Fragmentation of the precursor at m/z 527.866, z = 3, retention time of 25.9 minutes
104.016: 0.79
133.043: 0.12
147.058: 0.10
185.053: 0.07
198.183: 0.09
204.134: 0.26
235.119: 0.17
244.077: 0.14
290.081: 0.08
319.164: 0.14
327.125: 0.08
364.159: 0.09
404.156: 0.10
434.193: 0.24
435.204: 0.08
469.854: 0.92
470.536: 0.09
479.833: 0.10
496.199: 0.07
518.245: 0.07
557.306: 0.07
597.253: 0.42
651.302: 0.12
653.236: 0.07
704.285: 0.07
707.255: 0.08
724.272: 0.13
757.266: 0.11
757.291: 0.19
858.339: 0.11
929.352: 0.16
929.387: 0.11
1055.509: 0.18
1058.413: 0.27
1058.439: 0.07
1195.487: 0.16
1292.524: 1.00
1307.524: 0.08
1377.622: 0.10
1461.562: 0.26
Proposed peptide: C[+71.0371]DPHEATC[+57.0215]YDDGK [90%]
PTMs: propionamide on C1 and carbamidomethylation on C8
Formula: C63H92N18O26S2
Intensity explained: 63%
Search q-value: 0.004
Observed mass: 1580.576 Da
Order not fixed by the main ion series: G12-K13
Assignments: 133.043: immonium C(cam) | 147.058: a1 | 204.134: y2 | 235.119: internal PH | 290.081: b2 | 319.164: y3 | 327.125: b5^2 | 404.156: b7-H2O^2 | 434.193: y4 | 469.854: y12^3 | 597.253: y5 | 653.236: b5 | 704.285: y12^2 | 724.272: b6 | 757.291: y6 | 858.339: y7 | 929.352: y8 | 1058.413: y9 | 1195.487: y10 | 1292.524: y11

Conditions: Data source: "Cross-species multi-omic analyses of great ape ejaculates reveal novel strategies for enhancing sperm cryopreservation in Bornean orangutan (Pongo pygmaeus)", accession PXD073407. Species in the dataset: Pan troglodytes and Pongo pygmaeus. Sample details: material: seminal plasma. The digest was prepared with trypsin. The mass spectrometer was Orbitrap Fusion.